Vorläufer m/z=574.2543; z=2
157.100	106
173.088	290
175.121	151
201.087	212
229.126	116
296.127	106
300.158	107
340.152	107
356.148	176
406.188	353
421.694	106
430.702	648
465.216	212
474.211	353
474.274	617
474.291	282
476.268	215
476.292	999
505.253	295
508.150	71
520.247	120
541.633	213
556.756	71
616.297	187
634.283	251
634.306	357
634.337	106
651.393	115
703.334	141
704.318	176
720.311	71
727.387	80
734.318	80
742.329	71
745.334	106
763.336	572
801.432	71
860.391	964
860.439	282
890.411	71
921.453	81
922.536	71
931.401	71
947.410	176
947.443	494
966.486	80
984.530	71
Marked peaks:
y7 860.391
y7++ 430.702
y6 763.336
y5 634.306
y3 406.188
y8++ 474.211
y4 505.253
b2 201.087
y8-H2O++ 465.216
y5-H2O 616.297
internal PEE 356.148
y8 947.410
y1 175.121
internal EVA 300.158
y7-H2O++ 421.694
y6-H2O 745.334
b7 742.329
Assignment: AESPEEVAC(cam)R
Posterior probability: 0.99
Mods: carbamidomethylation on C9
Molecular formula: C45H74N14O19S
Theoretical neutral mass: 1146.4975 Da
Bonds covered: 7 of 9
Protein: E3 ubiquitin-protein ligase HUWE1 (HUWE1, Q7Z6Z7)
Protein's organism: Homo sapiens

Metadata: This one is from Homo sapiens. Conditions of this sample: material: induced pluripotent stem cells; strain: 32R1-P32. enzyme=trypsin. Tandem mass spectra were obtained on TripleTOF 5600.